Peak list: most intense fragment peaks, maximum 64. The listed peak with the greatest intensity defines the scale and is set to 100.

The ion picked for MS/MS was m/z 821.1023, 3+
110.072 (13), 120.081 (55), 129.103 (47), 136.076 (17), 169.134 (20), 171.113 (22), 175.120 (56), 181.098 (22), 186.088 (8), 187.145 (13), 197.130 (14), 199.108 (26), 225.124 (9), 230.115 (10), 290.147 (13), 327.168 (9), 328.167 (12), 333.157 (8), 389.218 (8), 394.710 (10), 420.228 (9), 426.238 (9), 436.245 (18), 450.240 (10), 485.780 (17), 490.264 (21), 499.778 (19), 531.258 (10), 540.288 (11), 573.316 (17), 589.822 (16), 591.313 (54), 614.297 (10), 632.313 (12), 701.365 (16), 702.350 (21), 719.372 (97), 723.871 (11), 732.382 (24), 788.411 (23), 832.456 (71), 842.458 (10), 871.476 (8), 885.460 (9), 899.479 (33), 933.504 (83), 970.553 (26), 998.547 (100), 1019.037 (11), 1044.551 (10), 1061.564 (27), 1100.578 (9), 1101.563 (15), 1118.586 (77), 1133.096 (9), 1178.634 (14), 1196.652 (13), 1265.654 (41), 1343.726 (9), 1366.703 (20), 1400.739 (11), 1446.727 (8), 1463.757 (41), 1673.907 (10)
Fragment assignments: {"110.072": "imm H", "120.081": "imm F", "169.134": "a2", "171.113": "internal PT-CO", "175.120": "y1", "181.098": "internal PT-H2O", "186.088": "internal GQ", "197.130": "b2", "199.108": "internal PT", "230.115": "internal TQ", "290.147": "y2", "327.168": "internal PTQ", "333.157": "internal FGQ", "389.218": "y3", "394.710": "b7(2+)", "426.238": "b4", "490.264": "y4", "499.778": "b9(2+)", "531.258": "internal PTFGQ", "573.316": "internal PH[Carbamidomethyl]API", "589.822": "b11-H2O(2+)", "591.313": "y5", "701.365": "y6-H2O", "702.350": "y6-NH3", "719.372": "y6", "723.871": "y13-NH3(2+)", "732.382": "y13(2+)", "788.411": "b7", "832.456": "y7", "885.460": "b8", "933.504": "y8", "970.553": "a9", "998.547": "b9", "1061.564": "y9", "1100.578": "y10-H2O", "1101.563": "y10-NH3", "1118.586": "y10", "1133.096": "y20(2+)", "1178.634": "b11-H2O", "1196.652": "b11", "1265.654": "y11", "1343.726": "b12", "1366.703": "y12", "1400.739": "b13", "1446.727": "y13-NH3", "1463.757": "y13", "1673.907": "y15"}
Possible sequences:
- VPTQPH[Carbamidomethyl]APIPTFGQTIQTTVDR - 70%
Precursor neutral mass: 2460.285 Da

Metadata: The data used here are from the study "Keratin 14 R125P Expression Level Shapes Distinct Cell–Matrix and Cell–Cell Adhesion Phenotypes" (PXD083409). Material from Homo sapiens was analysed. Sample conditions: material: integrin adhesion complexes from keratinocytes; time: 72 h culture; extract: DTBP-crosslinked integrin adhesion complex isolation, in-gel trypsin digestion. Digest: trypsin. The mass spectrometer used for acquisition was Q Exactive HF.